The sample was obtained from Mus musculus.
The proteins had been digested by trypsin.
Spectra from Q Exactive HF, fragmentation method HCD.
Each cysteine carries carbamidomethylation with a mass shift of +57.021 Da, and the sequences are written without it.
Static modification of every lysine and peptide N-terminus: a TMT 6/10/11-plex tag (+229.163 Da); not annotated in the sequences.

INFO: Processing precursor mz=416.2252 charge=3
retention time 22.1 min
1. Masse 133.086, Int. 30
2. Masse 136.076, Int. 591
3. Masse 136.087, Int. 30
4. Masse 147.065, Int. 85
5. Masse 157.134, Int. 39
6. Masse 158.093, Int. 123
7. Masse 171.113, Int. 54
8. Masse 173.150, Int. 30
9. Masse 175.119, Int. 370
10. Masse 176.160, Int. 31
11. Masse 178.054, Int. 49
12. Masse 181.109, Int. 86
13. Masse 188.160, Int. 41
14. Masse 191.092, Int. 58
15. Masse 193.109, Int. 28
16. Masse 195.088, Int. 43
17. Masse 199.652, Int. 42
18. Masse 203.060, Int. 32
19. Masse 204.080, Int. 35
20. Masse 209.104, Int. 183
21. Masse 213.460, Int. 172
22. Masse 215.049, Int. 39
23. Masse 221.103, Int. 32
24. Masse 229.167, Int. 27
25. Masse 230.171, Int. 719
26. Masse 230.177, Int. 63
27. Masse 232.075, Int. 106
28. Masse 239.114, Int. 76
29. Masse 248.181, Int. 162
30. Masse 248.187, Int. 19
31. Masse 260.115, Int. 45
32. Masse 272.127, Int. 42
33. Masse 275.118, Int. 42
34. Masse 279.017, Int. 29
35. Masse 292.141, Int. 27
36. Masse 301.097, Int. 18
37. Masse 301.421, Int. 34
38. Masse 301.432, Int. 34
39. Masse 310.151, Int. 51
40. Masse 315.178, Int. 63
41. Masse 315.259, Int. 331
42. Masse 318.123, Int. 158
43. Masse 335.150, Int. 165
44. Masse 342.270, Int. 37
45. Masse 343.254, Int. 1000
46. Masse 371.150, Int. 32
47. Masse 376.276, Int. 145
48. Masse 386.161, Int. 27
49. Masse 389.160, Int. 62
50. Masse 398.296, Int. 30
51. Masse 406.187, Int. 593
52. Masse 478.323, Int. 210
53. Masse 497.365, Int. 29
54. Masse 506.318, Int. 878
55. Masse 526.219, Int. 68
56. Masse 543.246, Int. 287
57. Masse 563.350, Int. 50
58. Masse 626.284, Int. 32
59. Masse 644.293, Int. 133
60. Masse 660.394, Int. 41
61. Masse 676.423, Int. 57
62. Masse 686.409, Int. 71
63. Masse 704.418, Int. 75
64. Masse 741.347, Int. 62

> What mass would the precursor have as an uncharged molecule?
The calculation (m/z − 1.00728) × 3 returns 1245.654 Da.

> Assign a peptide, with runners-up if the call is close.
LYPTHACR
Conf.: 99%

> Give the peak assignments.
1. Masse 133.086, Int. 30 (?)
2. Masse 136.076, Int. 591 (imm Y)
3. Masse 136.087, Int. 30 (?)
4. Masse 147.065, Int. 85 (?)
5. Masse 157.134, Int. 39 (?)
6. Masse 158.093, Int. 123 (y(1)-NH3)
7. Masse 171.113, Int. 54 (?)
8. Masse 173.150, Int. 30 (?)
9. Masse 175.119, Int. 370 (y(1))
10. Masse 176.160, Int. 31 (?)
11. Masse 178.054, Int. 49 (?)
12. Masse 181.109, Int. 86 (int(HA-CO))
13. Masse 188.160, Int. 41 (?)
14. Masse 191.092, Int. 58 (?)
15. Masse 193.109, Int. 28 (?)
16. Masse 195.088, Int. 43 (?)
17. Masse 199.652, Int. 42 (?)
18. Masse 203.060, Int. 32 (?)
19. Masse 204.080, Int. 35 (int(AC-CO))
20. Masse 209.104, Int. 183 (int(HA))
21. Masse 213.460, Int. 172 (?)
22. Masse 215.049, Int. 39 (?)
23. Masse 221.103, Int. 32 (int(TH-H2O))
24. Masse 229.167, Int. 27 (?)
25. Masse 230.171, Int. 719 (cleaved tag)
26. Masse 230.177, Int. 63 (?)
27. Masse 232.075, Int. 106 (int(AC))
28. Masse 239.114, Int. 76 (int(TH))
29. Masse 248.181, Int. 162 (?)
30. Masse 248.187, Int. 19 (?)
31. Masse 260.115, Int. 45 (?)
32. Masse 272.127, Int. 42 (y(4)++)
33. Masse 275.118, Int. 42 (?)
34. Masse 279.017, Int. 29 (?)
35. Masse 292.141, Int. 27 (int(THA-H2O))
36. Masse 301.097, Int. 18 (?)
37. Masse 301.421, Int. 34 (?)
38. Masse 301.432, Int. 34 (?)
39. Masse 310.151, Int. 51 (int(THA))
40. Masse 315.178, Int. 63 (?)
41. Masse 315.259, Int. 331 (a(1))
42. Masse 318.123, Int. 158 (y(2)-NH3)
43. Masse 335.150, Int. 165 (y(2))
44. Masse 342.270, Int. 37 (?)
45. Masse 343.254, Int. 1000 (b(1))
46. Masse 371.150, Int. 32 (?)
47. Masse 376.276, Int. 145 (?)
48. Masse 386.161, Int. 27 (?)
49. Masse 389.160, Int. 62 (y(3)-NH3)
50. Masse 398.296, Int. 30 (?)
51. Masse 406.187, Int. 593 (y(3))
52. Masse 478.323, Int. 210 (a(2))
53. Masse 497.365, Int. 29 (?)
54. Masse 506.318, Int. 878 (b(2))
55. Masse 526.219, Int. 68 (y(4)-NH3)
56. Masse 543.246, Int. 287 (y(4))
57. Masse 563.350, Int. 50 (?)
58. Masse 626.284, Int. 32 (y(5)-H2O)
59. Masse 644.293, Int. 133 (y(5))
60. Masse 660.394, Int. 41 (?)
61. Masse 676.423, Int. 57 (a(4))
62. Masse 686.409, Int. 71 (b(4)-H2O)
63. Masse 704.418, Int. 75 (b(4))
64. Masse 741.347, Int. 62 (y(6))

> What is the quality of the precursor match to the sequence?
m/z calculated: 416.2236. Resulting error: +3.7 ppm.